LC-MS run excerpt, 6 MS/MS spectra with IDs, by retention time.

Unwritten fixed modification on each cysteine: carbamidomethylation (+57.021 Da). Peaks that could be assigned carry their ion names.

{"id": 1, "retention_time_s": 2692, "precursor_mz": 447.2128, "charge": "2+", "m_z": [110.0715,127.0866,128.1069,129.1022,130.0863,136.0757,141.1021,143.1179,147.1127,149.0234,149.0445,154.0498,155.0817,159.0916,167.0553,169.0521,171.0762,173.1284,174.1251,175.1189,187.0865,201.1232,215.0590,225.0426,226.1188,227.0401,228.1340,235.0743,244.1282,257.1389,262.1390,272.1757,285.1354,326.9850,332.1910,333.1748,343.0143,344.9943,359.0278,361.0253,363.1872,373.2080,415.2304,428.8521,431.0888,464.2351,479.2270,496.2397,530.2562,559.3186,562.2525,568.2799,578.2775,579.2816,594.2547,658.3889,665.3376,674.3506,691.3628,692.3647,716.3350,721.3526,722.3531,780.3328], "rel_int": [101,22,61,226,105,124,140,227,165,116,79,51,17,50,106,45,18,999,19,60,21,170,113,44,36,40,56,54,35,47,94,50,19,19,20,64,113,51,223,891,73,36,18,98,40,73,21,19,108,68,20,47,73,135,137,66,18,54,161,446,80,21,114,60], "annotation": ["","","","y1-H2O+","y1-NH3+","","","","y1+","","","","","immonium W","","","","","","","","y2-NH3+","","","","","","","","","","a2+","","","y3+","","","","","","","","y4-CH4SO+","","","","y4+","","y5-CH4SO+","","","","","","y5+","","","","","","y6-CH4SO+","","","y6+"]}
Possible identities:
1. LWDM[Oxidation]NAK (90%)
Modified residues: oxidation on M4
Cleavages seen: 5 of 6
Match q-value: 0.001
Stretches of unproven order: N5-A6

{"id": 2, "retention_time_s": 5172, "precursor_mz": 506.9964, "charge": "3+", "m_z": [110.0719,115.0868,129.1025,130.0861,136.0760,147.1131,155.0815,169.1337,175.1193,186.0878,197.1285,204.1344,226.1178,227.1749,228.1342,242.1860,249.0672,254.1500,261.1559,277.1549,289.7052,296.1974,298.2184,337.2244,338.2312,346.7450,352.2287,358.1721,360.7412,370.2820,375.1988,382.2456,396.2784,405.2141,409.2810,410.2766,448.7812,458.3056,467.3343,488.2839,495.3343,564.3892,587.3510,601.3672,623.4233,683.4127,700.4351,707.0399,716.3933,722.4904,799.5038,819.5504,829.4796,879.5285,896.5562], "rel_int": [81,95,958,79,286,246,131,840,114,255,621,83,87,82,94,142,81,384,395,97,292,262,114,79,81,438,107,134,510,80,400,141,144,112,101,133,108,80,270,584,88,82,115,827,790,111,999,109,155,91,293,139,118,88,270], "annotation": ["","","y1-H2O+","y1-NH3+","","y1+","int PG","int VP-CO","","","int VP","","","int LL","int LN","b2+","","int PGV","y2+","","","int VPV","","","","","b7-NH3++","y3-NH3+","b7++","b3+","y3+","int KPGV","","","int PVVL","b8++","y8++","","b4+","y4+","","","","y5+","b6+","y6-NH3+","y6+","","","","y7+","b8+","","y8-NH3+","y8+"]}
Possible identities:
1. KLKPGVPVVLLNNK (99%)
Modified residues: none
Cleavages seen: 11 of 13
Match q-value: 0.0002
Stretches of unproven order: K1-L2, G5-V6

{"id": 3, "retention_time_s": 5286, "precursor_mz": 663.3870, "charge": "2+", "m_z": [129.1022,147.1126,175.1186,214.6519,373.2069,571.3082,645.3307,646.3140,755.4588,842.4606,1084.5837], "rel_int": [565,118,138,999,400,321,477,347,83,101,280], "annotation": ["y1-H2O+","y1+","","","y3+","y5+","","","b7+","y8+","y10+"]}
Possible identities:
1. KLELASIPTPEK (90%)
Modified residues: none
Cleavages seen: 5 of 11
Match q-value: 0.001
Stretches of unproven order: K1-L2, E3-L4, A5-I7, P8-T9, P10-E11

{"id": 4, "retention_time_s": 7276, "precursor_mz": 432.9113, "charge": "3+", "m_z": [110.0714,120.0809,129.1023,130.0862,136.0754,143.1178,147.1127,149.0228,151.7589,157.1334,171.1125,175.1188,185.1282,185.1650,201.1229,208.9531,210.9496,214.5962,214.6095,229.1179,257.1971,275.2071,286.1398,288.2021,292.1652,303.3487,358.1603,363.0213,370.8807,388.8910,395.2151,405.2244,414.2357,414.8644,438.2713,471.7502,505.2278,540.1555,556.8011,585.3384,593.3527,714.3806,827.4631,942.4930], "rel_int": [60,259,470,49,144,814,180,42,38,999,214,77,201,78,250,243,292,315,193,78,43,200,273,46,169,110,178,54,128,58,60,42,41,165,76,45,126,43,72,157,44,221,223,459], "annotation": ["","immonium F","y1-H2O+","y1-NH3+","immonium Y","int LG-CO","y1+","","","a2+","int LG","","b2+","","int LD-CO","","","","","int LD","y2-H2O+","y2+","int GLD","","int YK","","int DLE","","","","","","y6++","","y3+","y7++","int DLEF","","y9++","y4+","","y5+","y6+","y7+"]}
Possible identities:
1. ALGLDLEFYKK (99%)
Modified residues: none
Cleavages seen: 8 of 10
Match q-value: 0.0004
Stretches of unproven order: A1-L2, G3-L4

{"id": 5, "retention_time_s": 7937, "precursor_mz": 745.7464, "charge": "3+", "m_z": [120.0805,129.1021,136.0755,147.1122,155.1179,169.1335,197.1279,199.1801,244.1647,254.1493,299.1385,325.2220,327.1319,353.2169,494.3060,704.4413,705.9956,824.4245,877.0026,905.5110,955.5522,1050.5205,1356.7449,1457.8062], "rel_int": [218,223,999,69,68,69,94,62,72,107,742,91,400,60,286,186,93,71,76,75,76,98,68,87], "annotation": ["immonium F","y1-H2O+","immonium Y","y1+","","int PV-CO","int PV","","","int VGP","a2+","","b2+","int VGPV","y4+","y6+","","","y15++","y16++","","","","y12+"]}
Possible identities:
1. YYVGPVVTTFEFKPLPHIK (90%)
Modified residues: none
Cleavages seen: 7 of 18
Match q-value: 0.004
Stretches of unproven order: P5-V7, T8-K13, P14-L15, P16-I18

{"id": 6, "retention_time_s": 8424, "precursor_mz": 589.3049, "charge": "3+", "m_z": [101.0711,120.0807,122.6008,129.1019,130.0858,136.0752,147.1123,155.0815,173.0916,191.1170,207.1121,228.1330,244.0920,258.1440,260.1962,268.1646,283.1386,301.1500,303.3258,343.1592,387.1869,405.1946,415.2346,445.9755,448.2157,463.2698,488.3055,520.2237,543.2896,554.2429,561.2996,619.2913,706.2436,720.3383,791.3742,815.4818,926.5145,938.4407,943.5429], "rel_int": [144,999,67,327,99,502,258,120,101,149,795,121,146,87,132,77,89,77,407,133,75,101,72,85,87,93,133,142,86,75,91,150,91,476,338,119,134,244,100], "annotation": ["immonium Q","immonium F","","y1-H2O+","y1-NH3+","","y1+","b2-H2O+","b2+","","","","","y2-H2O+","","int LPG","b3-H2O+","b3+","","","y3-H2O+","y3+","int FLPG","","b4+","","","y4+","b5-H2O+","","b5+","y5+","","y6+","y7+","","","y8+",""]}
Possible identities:
1. ATQFLPGIFATVDEEK (99%)
Modified residues: none
Cleavages seen: 11 of 15
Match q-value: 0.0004
Stretches of unproven order: A1-T2, P6-I8

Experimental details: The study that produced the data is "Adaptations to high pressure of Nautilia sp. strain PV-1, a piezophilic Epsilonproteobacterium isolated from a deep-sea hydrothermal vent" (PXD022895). Sample source (organism): Nautilia sp. PV-1. Recorded for this sample: strain: PV-1; material: cells; genome: NZ_CP026530. Digestion protease: trypsin. The mass spectrometer was Q Exactive HF.